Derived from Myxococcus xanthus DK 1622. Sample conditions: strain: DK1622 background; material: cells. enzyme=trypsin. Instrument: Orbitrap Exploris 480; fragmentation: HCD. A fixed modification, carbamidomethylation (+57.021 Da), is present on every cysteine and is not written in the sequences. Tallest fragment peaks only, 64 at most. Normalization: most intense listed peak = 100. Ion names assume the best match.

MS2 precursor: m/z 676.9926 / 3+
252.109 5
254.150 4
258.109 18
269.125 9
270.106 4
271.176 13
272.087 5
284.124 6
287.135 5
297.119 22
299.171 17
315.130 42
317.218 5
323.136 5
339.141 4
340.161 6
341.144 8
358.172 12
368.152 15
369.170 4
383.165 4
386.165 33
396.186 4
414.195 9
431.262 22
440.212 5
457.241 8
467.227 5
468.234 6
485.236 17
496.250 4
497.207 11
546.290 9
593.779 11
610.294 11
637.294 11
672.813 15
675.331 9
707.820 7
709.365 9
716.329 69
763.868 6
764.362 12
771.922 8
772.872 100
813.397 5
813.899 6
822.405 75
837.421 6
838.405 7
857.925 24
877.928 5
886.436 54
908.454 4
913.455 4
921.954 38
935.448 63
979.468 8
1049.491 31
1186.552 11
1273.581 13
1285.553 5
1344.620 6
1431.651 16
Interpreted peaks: 772.872: y14(2+); 822.405: y15(2+); 716.329: y13(2+); 935.448: y8; 886.436: y17(2+); 315.130: b4; 921.954: y18(2+); 386.165: b5; 1049.491: y9; 857.925: y16(2+); 297.119: b4-H2O; 431.262: y4; 258.109: b3; 299.171: int AGAV; 485.236: b6; 1431.651: y13; 672.813: y12(2+); 1273.581: y11; 764.362: y14-NH3(2+); 358.172: a5; 593.779: y10(2+); 1186.552: y10; 637.294: y11(2+); 546.290: y5; 675.331: y6; 457.241: a6; 979.468: y19(2+); 707.820: y13-NH3(2+); 813.899: y15-NH3(2+); 763.868: y14-H2O(2+); 1344.620: y12; 252.109: int HN; 467.227: b6-H2O; 317.218: y3; 287.135: a4; 877.928: y17-NH3(2+); 813.397: y15-H2O(2+); 383.165: int SASH; 339.141: int SHN
Call: ADAGAVISASHNPYEDNGIK (almost certain)
Mass error: +0.6 ppm; Cleavages seen: 16 of 19; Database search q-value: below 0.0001; Species: Myxococcus xanthus; Precursor neutral mass: 2027.956 Da